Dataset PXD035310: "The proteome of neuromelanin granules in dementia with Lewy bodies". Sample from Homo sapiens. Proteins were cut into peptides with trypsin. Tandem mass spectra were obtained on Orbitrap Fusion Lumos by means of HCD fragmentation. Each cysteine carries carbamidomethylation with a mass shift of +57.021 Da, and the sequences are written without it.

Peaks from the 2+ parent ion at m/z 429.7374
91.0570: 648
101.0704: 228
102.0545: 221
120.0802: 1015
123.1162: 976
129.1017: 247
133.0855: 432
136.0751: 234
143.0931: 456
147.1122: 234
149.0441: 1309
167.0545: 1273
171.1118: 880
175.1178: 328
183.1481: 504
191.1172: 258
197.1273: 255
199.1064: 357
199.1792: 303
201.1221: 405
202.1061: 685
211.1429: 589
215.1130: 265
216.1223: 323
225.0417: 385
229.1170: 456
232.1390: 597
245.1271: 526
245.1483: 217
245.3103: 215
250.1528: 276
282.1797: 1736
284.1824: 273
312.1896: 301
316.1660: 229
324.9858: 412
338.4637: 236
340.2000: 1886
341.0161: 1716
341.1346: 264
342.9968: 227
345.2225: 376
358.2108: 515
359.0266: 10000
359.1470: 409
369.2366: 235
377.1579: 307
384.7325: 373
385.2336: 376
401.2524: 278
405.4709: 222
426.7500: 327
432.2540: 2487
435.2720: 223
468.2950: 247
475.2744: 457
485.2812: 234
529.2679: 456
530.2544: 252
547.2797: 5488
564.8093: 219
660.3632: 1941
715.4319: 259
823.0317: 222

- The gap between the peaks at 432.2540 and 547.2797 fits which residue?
  A difference of 115.0257 is observed; it matches aspartate (D), residue mass 115.0269.

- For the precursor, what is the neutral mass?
  It comes to 857.460 Da, via (m/z − 1.00728) × 2.

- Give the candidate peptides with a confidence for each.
  TPLDREK, 85%

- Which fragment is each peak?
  {"102.0545": "Imm-E", "129.1017": "y1-18", "147.1122": "y1", "171.1118": "a2", "199.1064": "b2", "312.1896": "b3", "432.2540": "y3", "529.2679": "y4-18", "530.2544": "y4-17", "547.2797": "y4", "660.3632": "y5"}

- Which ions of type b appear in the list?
  b2 and b3.

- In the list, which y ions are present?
  y1, y3, y4 and y5.

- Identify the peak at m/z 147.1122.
  Ion y1 is the peak at m/z 147.1122: the last residue (K), charge 1+.

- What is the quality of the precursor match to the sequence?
  Referenced to the computed m/z of 429.7376, the error is -0.5 ppm.